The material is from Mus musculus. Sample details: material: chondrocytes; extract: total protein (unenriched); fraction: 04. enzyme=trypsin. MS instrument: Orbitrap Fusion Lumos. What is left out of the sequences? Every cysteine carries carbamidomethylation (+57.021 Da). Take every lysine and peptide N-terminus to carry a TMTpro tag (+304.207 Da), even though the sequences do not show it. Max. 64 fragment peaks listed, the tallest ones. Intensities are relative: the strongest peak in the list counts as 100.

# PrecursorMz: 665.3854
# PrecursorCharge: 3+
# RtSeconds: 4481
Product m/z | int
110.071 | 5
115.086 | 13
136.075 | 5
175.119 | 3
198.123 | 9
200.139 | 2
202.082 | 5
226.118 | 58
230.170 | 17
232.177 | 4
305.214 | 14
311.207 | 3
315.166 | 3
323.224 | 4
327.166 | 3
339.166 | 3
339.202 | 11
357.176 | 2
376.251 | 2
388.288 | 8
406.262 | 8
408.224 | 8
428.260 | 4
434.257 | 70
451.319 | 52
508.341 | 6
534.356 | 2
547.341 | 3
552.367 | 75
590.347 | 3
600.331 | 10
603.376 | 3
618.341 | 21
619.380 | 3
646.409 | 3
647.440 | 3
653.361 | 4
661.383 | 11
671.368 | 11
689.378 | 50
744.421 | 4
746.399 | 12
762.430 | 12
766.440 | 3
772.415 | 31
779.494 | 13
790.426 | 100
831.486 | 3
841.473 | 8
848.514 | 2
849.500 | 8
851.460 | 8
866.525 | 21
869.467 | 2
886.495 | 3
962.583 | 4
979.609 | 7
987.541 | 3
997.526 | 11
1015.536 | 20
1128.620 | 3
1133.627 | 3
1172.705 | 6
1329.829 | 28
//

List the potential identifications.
{"EPSATPQISNLTK": "99%"}

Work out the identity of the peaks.
451.32: y1 | 552.37: y2 | 779.49: y4 | 866.53: y5 | 979.61: y6 | 434.26: b1 | 618.34: b3 | 689.38: b4 | 790.43: b5 | 1015.54: b7 | 1128.62: b8 | 534.36: y2-H2O | 647.44: y3-H2O | 848.51: y5-H2O | 849.50: y5-NH3 | 962.58: y6-NH3 | 600.33: b3-H2O | 671.37: b4-H2O | 772.42: b5-H2O | 869.47: b6-H2O | 997.53: b7-H2O | 406.26: a1 | 590.35: a3 | 661.38: a4 | 762.43: a5 | 987.54: a7 | 198.12: int. PQ-CO | 202.08: int. SN | 226.12: int. PQ | 315.17: int. ISN | 327.17: int. TPQ | 339.20: int. PQI | 357.18: int. PSAT | 653.36: int. PQISNL | 305.21: whole tag

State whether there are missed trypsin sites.
No missed cleavages.